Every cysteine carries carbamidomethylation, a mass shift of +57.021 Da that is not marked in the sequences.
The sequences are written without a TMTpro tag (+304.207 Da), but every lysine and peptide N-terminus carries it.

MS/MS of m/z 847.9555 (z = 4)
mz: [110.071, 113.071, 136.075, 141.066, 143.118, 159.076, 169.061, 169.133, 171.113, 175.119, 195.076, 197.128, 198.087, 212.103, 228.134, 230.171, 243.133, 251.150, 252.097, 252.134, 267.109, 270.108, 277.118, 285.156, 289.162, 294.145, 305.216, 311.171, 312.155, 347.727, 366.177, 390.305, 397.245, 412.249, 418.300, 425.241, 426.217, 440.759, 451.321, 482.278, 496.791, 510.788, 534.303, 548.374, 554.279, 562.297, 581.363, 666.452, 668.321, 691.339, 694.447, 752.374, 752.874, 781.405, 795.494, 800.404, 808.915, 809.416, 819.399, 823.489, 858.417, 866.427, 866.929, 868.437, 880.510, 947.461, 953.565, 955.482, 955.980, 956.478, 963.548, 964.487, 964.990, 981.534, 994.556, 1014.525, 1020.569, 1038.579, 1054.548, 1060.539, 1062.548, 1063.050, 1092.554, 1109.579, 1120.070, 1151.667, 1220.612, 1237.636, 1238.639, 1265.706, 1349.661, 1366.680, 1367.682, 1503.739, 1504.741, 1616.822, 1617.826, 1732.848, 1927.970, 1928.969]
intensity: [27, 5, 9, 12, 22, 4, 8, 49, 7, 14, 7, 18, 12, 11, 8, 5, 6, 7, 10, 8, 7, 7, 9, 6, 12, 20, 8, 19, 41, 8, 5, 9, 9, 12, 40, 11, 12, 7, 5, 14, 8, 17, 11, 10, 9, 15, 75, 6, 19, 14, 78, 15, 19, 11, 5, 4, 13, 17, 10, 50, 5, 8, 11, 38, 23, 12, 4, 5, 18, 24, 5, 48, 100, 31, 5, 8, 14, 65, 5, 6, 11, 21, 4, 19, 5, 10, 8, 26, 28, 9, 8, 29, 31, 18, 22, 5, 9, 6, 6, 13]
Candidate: LYLEGTGINPVPVDLHEQQLSLNQHNR - confident, 99%
Precursor error: +2.0 ppm | Share of listed intensity explained: 82% | Cleavages seen: 22 of 26 | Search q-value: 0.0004 | Species: Homo sapiens | Order not shown by the fragments: T6-G7, P10-V11, P12-V13, Q19-L20
Peak identities:
  110.07 immonium H
  136.08 immonium Y
  141.07 int. GT-H2O
  143.12 int. GI-CO
  159.08 int. GT
  169.13 int. PV-CO
  171.11 int. GI
  175.12 y1
  197.13 int. PV
  212.10 int. NP
  228.13 int. IN
  243.13 int. LE
  251.15 int. LH
  267.11 int. HE
  285.16 int. GIN
  289.16 y2
  305.22 whole tag
  311.17 int. NPV
  312.16 int. PVD
  366.18 int. DLH
  390.31 a1
  418.30 b1
  425.24 int. PVDL
  426.22 y3
  554.28 y4
  562.30 int. PVDLH
  581.36 b2
  666.45 a3
  668.32 y5
  691.34 int. PVDLHE
  694.45 b3
  752.37 y12++
  752.87 y12++ 13C
  781.41 y6
  795.49 a4
  800.40 y13-NH3++
  808.92 y13++
  809.42 y13++ 13C
  823.49 b4
  866.43 y14++
  866.93 y14++ 13C
  868.44 y7
  880.51 b5
  955.48 y16-H2O++
  955.98 y16-NH3++
  956.48 y16-NH3++ 13C
  963.55 b6-H2O
  964.49 y16++
  964.99 y16++ 13C
  1020.57 b7-H2O
  1038.58 b7
  1062.55 y18++
  1063.05 y18++ 13C
  1092.55 y9-NH3
  1109.58 y9
  1151.67 b8
  1220.61 y10-NH3
  1237.64 y10
  1238.64 y10 13C
  1265.71 b9
  1349.66 y11-NH3
  1366.68 y11
  1367.68 y11 13C
  1503.74 y12
  1504.74 y12 13C
  1616.82 y13
  1617.83 y13 13C
  1927.97 y16
  1928.97 y16 13C

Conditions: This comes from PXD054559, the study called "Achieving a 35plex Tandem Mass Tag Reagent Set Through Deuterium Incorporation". The analysed material came from Homo sapiens. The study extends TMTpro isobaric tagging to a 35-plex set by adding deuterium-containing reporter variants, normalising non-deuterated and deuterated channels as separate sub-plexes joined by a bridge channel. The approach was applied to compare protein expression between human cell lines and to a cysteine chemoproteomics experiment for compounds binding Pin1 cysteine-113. Experimental condition: material: cells. Digestion protease: trypsin. Which fragmentation method? HCD.